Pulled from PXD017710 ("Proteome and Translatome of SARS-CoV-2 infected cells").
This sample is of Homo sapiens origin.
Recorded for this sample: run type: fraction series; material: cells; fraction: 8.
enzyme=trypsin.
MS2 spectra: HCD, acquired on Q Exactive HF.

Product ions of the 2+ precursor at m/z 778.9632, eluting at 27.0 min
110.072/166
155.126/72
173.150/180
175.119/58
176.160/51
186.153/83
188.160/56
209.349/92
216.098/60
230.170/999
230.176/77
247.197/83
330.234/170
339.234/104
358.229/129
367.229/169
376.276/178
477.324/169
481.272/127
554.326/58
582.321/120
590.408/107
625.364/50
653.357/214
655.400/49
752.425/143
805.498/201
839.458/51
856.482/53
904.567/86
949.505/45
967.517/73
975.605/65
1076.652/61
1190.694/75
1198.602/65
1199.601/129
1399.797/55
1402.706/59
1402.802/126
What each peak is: 230.170 whole tag, 653.357 b4, 805.498 y5, 376.276 y1, 367.229 b1, 477.324 y2, 110.072 imm. H, 752.425 b5, 481.272 b2, 582.321 b3, 590.408 y3, 339.234 a1, 904.567 y6, 1190.694 y9, 967.517 b7, 975.605 y7, 1076.652 y8, 216.098 internal-NT, 554.326 a3, 839.458 b6, 625.364 a4, 949.505 b7-H2O
Peptide matches: {"[TMT6plex]-HNTAVSQLTK[TMT6plex]": "near certain"}
Precursor mass error: +2.0 ppm
Matched intensity: 68%
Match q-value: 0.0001
Protein match: Structural maintenance of chromosomes protein 4 (SMC4, Q9NTJ3)
Residues: 513-522
Neutral mass: 1555.912 Da